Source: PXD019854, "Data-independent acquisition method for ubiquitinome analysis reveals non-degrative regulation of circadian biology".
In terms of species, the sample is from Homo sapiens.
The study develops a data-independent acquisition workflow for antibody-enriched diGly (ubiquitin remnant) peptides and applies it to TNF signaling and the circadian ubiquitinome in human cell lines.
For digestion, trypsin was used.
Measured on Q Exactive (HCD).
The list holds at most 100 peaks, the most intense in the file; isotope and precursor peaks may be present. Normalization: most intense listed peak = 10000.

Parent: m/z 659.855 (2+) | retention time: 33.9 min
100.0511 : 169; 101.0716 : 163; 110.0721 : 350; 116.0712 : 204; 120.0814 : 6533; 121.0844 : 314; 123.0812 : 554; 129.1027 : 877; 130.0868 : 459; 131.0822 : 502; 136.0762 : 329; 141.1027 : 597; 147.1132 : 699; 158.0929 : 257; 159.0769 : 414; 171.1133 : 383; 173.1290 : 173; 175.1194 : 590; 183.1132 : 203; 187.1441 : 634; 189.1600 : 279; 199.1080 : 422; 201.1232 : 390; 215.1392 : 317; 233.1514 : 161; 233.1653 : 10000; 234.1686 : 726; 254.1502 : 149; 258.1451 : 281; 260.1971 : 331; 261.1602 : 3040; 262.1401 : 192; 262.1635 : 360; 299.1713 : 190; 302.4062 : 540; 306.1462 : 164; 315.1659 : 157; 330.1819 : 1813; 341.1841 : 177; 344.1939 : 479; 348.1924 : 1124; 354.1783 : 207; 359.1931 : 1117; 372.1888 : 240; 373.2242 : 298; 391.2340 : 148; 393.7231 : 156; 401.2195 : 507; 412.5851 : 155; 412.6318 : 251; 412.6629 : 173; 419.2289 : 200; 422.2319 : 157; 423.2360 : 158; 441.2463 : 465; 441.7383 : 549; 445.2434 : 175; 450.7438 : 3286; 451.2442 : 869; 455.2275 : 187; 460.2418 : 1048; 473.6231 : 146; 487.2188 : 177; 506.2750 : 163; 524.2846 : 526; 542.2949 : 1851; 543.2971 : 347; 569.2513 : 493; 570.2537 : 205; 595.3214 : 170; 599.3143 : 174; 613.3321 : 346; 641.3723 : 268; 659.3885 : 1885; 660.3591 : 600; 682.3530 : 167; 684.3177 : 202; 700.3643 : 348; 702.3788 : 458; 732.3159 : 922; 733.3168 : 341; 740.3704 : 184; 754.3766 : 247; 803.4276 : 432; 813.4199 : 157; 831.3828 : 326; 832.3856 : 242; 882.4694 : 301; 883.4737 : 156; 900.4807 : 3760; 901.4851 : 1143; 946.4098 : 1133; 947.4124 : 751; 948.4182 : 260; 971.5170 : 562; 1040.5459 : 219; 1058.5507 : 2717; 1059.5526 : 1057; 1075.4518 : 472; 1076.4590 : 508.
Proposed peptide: FISAPTK[GG]TPDK
Confidence: 99%
Other contenders: n/a
Modified residues: a diglycine remnant of ubiquitin on K7; Elemental formula: C59H95N15O19; Intensity explained: 73%; Cleavages seen: 9 of 10; Protein match: Procollagen galactosyltransferase 1 (COLGALT1, Q8NBJ5); Position in protein: 327-337; Observed mass: 1317.695 Da; Order not shown by the fragments: F1-I2
Fragment annotation: {"233.1653": "a2", "120.0814": "imm(F)", "900.4807": "y7", "450.7438": "y7(2+)", "261.1602": "b2", "1058.5507": "y9", "542.2949": "PTK[GG]T internal", "330.1819": "b3-H2O", "901.4851": "y7 isotope", "348.1924": "b3", "359.1931": "y3", "1059.5526": "y9 isotope", "460.2418": "y4", "129.1027": "y1-H2O", "451.2442": "y7(2+) isotope", "234.1686": "a2 isotope", "147.1132": "y1", "971.5170": "y8", "441.7383": "y7-H2O(2+)", "401.2195": "b4-H2O", "131.0822": "SA-CO internal", "344.1939": "TK[GG] internal", "441.2463": "PTK[GG] internal", "130.0868": "y1-NH3", "702.3788": "y5", "803.4276": "y6", "199.1080": "PT internal", "159.0769": "SA internal", "201.1232": "IS internal", "171.1133": "PT-CO internal", "262.1635": "b2 isotope", "543.2971": "PTK[GG]T internal isotope", "121.0844": "imm(F) isotope", "882.4694": "y7-H2O", "754.3766": "PTK[GG]TPD internal", "1040.5459": "b9-NH3", "183.1132": "IS-H2O internal", "419.2289": "b4", "262.1401": "y2", "341.1841": "y3-H2O", "445.2434": "TK[GG]T internal", "599.3143": "b6-H2O", "173.1290": "IS-CO internal", "423.2360": "PTK[GG]-H2O internal", "883.4737": "y7-H2O isotope", "391.2340": "a4"}